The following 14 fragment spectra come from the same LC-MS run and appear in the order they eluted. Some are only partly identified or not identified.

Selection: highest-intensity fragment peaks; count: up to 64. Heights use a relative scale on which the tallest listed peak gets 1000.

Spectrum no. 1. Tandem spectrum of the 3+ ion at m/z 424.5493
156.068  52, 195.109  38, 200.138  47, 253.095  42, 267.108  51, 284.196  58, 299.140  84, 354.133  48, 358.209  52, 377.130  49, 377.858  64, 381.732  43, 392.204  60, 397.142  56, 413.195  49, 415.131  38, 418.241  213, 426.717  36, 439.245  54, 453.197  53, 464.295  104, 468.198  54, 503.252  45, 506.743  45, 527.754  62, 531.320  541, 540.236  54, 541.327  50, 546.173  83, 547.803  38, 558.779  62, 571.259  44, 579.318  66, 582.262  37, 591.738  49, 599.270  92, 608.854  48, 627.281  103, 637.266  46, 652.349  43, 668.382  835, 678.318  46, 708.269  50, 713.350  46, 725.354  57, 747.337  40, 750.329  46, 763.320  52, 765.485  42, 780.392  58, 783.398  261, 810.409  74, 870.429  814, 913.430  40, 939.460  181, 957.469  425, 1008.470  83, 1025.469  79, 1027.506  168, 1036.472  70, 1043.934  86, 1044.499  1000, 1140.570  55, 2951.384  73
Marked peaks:
1044.499 → y9
668.382 → y5
870.429 → y7
531.320 → y4
957.469 → y8
783.398 → y6
418.241 → y3
939.460 → y8-18
392.204 → y6(2+)
1140.570 → y10-17
377.130 → internal-SSSD
200.138 → a2
426.717 → y7-18(2+)
What it could be:
1. NLSSSDHLKDR, probability 0.99
Theoretical neutral mass: 1270.6266 Da; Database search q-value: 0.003; Protein's organism: Homo sapiens

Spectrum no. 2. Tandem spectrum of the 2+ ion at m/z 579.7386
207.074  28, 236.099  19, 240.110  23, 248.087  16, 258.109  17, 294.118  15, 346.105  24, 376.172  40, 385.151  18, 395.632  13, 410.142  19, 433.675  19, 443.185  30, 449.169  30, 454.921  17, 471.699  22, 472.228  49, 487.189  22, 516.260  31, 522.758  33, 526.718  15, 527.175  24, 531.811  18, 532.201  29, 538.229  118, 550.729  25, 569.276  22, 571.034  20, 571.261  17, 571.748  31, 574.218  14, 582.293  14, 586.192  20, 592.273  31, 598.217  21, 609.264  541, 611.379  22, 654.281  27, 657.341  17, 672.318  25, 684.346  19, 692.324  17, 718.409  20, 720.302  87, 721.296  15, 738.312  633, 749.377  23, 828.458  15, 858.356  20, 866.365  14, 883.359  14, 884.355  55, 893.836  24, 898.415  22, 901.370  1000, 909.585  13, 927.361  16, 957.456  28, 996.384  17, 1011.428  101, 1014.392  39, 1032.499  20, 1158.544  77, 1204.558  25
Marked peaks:
901.370 → y7
738.312 → y6
609.264 → y5
538.229 → y4
1011.428 → y8-18
720.302 → y6-18
884.355 → y7-17
532.201 → b4-18
258.109 → b2
883.359 → y7-18
What it could be:
1. EQYEAM(+31.99)AER, probability 0.90
Theoretical neutral mass: 1157.4659 Da; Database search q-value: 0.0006; Protein's organism: Homo sapiens

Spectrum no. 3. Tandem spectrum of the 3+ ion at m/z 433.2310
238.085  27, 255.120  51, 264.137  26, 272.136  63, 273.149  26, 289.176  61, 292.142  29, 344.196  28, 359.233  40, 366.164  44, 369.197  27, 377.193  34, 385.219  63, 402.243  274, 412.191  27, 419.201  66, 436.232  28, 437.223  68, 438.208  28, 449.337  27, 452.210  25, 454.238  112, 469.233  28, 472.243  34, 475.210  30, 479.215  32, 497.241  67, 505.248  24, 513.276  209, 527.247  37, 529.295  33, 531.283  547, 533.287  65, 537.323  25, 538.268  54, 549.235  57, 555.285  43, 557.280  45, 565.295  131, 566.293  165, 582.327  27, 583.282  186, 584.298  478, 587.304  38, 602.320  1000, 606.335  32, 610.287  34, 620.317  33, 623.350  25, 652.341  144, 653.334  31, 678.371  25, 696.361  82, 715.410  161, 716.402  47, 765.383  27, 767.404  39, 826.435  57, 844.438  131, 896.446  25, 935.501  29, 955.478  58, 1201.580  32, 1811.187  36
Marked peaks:
602.320 → y5
531.283 → y4
402.243 → y3
513.276 → y4-18
583.282 → b5
715.410 → y6
844.438 → y7
454.238 → b4
696.361 → b6
437.223 → b4-17
385.219 → y3-17
272.136 → y2-17
955.478 → y8-17
826.435 → y7-18
555.285 → a5
767.404 → b7
292.142 → b5(2+)
436.232 → b4-18
896.446 → b8
What it could be:
1. NT(-18.01)KQEIAEINR, probability 0.85
Theoretical neutral mass: 1296.6786 Da

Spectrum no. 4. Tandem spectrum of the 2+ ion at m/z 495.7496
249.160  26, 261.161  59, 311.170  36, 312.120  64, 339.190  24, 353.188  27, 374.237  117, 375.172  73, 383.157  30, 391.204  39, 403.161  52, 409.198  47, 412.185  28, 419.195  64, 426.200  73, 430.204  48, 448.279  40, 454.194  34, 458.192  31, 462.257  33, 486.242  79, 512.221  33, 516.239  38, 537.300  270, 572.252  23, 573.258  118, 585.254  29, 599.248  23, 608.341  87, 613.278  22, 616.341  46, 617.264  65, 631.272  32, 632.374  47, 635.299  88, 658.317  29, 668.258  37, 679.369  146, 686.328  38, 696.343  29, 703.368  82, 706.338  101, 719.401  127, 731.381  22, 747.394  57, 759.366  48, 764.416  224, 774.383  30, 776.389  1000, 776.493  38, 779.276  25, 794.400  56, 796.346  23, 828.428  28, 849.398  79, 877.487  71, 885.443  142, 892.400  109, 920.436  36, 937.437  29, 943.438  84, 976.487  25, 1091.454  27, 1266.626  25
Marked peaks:
776.389 → y7
537.300 → y4
679.369 → y6
374.237 → y3
608.341 → y5
426.200 → a5
617.264 → b6
312.120 → b3
403.161 → internal-D(-18.01)AAY
759.366 → y7-17
454.194 → b5
383.157 → b4
599.248 → b6-18
What it could be:
1. DVD(-18.01)AAYLNK, probability 0.80
2. D(-18.01)VDAAYLNK, probability 0.10
These differ only in where the modification sits.
Protein's organism: Homo sapiens

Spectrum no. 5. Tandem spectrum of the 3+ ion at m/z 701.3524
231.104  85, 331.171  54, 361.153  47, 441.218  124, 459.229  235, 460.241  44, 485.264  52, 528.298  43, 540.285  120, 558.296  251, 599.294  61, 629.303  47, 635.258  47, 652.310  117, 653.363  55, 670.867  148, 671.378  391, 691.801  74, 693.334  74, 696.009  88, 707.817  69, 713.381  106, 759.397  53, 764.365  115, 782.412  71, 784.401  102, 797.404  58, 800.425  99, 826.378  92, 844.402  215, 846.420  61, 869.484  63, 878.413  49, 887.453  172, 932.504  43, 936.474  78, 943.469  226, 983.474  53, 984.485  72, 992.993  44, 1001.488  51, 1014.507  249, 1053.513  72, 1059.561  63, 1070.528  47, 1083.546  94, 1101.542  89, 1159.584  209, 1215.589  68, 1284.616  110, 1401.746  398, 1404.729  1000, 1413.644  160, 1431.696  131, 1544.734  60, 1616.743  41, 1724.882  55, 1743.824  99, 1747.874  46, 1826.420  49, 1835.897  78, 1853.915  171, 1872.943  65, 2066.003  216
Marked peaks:
671.378 → y6
558.296 → y5
1014.507 → b9
459.229 → y4
943.469 → b8
844.402 → b7
887.453 → y8
1853.915 → y17-18
1413.644 → b13-18
441.218 → y4-18
540.285 → y5-18
764.365 → b14-17(2+)
1284.616 → b12-18
800.425 → y7
1101.542 → b10
936.474 → y17(2+)
782.412 → y7-18
707.817 → b13-17(2+)
1215.589 → b11
599.294 → b11-18(2+)
1544.734 → b14
1724.882 → y16-18
653.363 → y6-18
331.171 → y3
1001.488 → y9
1070.528 → y10-18
What it could be:
1. TEELNKEVASNSELVQS(-18.01)SR, probability 0.45
2. TEELNKEVASNSELVQSS(-18.01)R, probability 0.45
These differ only in where the modification sits.
Protein's organism: Homo sapiens

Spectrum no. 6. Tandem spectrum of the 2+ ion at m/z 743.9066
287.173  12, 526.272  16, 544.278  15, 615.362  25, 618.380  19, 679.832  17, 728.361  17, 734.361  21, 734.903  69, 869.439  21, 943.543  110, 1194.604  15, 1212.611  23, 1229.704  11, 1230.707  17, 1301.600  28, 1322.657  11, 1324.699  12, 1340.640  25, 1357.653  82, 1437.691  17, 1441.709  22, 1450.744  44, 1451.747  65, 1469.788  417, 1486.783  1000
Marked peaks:
943.543 → y8
734.903 → parent-18(2+)
615.362 → y11(2+)
1212.611 → b11
869.439 → b8
618.380 → y5
526.272 → b5-18
1194.604 → b11-18
544.278 → b5
1229.704 → y11
What it could be:
1. QETGKPLDETLKK, probability 0.90
Theoretical neutral mass: 1485.8039 Da; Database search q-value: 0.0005; Protein's organism: Homo sapiens

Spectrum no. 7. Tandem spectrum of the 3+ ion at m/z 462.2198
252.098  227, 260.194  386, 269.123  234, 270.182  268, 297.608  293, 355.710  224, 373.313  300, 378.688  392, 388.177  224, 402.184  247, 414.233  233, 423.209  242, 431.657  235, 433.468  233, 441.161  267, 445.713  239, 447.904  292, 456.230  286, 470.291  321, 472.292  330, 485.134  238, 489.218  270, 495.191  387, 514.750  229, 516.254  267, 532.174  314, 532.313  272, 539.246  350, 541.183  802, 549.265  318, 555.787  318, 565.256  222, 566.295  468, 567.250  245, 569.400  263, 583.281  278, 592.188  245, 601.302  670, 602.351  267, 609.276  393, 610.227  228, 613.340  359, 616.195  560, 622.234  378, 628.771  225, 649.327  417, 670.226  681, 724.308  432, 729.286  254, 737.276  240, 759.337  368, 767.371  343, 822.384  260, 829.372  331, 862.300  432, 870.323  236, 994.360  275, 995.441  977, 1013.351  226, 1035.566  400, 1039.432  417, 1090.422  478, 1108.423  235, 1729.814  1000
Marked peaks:
541.183 → b5
670.226 → b6
649.327 → y11(2+)
260.194 → y2
470.291 → y4-17
583.281 → y10-17(2+)
994.360 → b9-18
602.351 → y5
441.161 → b8-17(2+)
1108.423 → b10-17
414.233 → y7-17(2+)
388.177 → b4
What it could be:
1. SDKGEELDNLIK, carrying an aluminium ion in place of three protons (+23.958 Da) at an undetermined site, probability 0.90
Protein's organism: Homo sapiens

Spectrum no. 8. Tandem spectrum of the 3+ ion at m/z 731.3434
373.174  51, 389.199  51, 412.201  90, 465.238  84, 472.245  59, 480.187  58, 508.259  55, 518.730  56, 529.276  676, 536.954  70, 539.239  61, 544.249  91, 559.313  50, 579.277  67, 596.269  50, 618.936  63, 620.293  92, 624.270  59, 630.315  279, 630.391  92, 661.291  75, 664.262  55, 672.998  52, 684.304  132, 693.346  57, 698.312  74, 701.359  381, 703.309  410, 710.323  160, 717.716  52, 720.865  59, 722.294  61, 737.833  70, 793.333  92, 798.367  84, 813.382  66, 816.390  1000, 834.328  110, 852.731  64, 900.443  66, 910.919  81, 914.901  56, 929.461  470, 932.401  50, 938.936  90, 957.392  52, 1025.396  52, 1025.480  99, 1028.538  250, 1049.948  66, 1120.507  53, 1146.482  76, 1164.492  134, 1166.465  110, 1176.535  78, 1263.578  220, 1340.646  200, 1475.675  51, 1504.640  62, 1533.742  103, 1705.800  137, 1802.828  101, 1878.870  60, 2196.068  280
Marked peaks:
816.390 → y7
529.276 → y4
929.461 → y8
701.359 → y6
630.315 → y5
1028.538 → y9
1263.578 → b12
1340.646 → y11-18
1705.800 → y15-17
1164.492 → b11
1802.828 → y16-17
938.936 → y17(2+)
798.367 → y7-18
465.238 → y8(2+)
1146.482 → b11-18
539.239 → b6-18
480.187 → internal-YGGW(+15.99)
373.174 → b4
What it could be:
1. SDLGPSYGGW(+15.99)QVLDATPQER, probability 0.30
2. SDLGP(+15.99)SYGGWQVLDATPQER, probability 0.10
These differ only in where the modification sits.

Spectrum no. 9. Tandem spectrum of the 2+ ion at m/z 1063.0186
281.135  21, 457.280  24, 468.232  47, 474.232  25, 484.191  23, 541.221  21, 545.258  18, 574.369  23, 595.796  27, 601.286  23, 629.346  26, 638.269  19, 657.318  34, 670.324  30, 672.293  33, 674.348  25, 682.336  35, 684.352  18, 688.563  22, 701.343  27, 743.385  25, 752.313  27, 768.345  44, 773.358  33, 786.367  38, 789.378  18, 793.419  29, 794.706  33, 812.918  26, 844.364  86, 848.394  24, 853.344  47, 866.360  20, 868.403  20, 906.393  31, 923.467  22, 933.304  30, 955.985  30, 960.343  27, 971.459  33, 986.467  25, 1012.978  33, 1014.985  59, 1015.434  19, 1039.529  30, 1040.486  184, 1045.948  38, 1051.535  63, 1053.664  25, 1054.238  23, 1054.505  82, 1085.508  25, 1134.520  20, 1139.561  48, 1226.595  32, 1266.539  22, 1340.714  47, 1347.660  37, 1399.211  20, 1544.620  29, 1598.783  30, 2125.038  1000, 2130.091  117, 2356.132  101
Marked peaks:
2125.038 → parent
1040.486 → y10
844.364 → y8
1054.505 → parent-17(2+)
1139.561 → y11
768.345 → b8-18
786.367 → b8
657.318 → b7
1226.595 → y12
812.918 → y16(2+)
986.467 → b10
474.232 → y4
541.221 → b6-17
545.258 → y5
What it could be:
1. QSVAN(+0.98)GVEISVPVPSDADSPR, probability 0.80
2. Q(+0.98)SVANGVEISVPVPSDADSPR, probability 0.05
These differ only in where the modification sits.
Protein's organism: Homo sapiens

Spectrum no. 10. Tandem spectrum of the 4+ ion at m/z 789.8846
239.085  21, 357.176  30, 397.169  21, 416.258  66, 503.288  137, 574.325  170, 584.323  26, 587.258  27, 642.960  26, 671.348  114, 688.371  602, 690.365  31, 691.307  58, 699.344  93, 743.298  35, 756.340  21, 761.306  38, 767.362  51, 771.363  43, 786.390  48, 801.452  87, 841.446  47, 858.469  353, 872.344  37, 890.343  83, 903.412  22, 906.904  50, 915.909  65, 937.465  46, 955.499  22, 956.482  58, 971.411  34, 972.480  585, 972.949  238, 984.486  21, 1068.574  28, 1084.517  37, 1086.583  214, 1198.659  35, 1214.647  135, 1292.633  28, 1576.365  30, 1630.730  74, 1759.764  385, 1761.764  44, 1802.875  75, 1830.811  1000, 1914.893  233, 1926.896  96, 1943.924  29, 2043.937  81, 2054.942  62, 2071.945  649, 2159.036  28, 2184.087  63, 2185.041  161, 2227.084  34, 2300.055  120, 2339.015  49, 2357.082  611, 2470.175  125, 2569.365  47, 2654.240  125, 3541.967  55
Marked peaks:
503.288 → y4
2470.175 → y24
416.258 → y3
906.904 → b20(2+)
771.363 → y22(3+)
1084.517 → y20(2+)
What it could be:
1. AATAAEAVASGSGEPREEAGALGPAWDESQLR as its M+2 isotope, probability 0.25

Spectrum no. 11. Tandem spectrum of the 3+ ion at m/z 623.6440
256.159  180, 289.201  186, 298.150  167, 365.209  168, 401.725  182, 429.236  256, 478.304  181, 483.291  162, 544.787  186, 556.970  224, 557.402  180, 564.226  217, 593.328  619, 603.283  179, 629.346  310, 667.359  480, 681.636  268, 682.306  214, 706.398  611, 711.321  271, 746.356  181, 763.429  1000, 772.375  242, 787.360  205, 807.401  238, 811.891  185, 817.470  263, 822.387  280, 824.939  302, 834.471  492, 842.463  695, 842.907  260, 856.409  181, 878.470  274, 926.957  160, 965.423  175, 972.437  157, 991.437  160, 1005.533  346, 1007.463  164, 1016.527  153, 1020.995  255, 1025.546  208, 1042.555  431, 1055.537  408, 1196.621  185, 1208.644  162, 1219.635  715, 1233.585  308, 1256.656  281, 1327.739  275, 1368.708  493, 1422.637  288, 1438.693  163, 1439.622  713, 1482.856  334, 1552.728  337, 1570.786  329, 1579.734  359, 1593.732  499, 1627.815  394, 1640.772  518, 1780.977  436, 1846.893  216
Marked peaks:
763.429 → y7
593.328 → y5
834.471 → y8
842.907 → y16(2+)
478.304 → y4
483.291 → b5
What it could be:
1. LAALNPESNTAGLDIFAK + an aluminium ion in place of three protons (+23.958 Da) (site open), probability 0.40

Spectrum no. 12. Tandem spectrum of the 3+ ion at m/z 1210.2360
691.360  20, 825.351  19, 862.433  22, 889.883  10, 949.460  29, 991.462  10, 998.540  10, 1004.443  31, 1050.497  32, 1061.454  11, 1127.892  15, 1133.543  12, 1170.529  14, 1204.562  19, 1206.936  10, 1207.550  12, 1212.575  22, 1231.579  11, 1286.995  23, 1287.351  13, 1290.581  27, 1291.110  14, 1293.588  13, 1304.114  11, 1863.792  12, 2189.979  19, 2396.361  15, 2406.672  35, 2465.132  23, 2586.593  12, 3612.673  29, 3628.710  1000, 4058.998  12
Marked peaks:
3628.710 → parent
1050.497 → y10
949.460 → y9
1290.581 → y25(2+)
2465.132 → y24
862.433 → y8
691.360 → y6
1204.562 → parent-17(3+)
1293.588 → b12
889.883 → b17(2+)
What it could be:
1. ITGGSHFYVSDEAQNN(+0.98)GLIDAFGALTSGNTDLSQK, probability 0.40
2. ITGGSHFYVSDEAQN(+0.98)NGLIDAFGALTSGNTDLSQK, probability 0.10
3. ITGGSHFYVSDEAQNNGLIDAFGALTSGNTDLSQK as its M+1 isotope, probability 0.05

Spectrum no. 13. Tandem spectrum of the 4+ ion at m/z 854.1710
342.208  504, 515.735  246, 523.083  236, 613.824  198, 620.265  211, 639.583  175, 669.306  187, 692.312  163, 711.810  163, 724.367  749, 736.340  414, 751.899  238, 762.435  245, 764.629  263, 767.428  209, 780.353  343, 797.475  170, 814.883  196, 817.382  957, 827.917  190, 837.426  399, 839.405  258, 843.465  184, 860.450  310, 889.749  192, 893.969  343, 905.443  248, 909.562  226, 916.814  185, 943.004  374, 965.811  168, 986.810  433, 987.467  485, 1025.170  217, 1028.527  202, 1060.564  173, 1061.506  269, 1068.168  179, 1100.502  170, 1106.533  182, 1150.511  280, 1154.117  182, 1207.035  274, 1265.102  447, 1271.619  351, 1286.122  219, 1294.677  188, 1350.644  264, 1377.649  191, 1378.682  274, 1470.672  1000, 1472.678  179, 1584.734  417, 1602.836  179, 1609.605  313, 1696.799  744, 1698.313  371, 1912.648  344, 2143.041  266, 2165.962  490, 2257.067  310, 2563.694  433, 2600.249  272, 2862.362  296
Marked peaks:
1470.672 → y13
1696.799 → y15
342.208 → b3
860.450 → y8-17
2862.362 → y25
2143.041 → y19
905.443 → y16(2+)
515.735 → y9(2+)
762.435 → y7
1286.122 → y23(2+)
1028.527 → y18(2+)
843.465 → b7
What it could be:
1. VLELPYQGEELSM(+15.99)VILLPDDIEDESTGLKK and an aluminium ion in place of three protons (+23.958 Da), position not fixed by the fragments, probability 0.40

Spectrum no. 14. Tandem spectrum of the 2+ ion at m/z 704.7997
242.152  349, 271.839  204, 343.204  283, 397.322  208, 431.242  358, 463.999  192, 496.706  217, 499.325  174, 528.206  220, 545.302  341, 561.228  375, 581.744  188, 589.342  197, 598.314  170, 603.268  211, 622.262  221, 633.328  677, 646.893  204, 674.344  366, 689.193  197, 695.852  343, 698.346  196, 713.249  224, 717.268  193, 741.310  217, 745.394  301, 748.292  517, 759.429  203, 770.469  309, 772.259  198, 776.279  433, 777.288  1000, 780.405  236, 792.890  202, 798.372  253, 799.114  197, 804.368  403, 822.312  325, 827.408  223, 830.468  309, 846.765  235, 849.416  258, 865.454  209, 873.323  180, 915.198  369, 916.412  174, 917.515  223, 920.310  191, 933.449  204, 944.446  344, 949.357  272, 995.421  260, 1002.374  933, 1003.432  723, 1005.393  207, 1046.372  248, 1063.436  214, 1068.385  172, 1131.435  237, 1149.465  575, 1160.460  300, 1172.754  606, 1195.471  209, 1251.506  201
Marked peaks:
1002.374 → b8
633.328 → y5
1149.465 → b9
748.292 → a6
776.279 → b6
242.152 → y2-18
1131.435 → b9-18
780.405 → y6
873.323 → b7
What it could be:
1. DVNFEFPEFQL and an aluminium ion in place of three protons (+23.958 Da), position not fixed by the fragments, probability 0.90
Protein's organism: Homo sapiens

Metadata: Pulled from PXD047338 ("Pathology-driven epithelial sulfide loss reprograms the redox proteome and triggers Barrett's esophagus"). The biological source of the sample is Homo sapiens. Sample conditions: material: esophageal biopsy. The digestion used trypsin. MS/MS acquired on timsTOF Pro 2.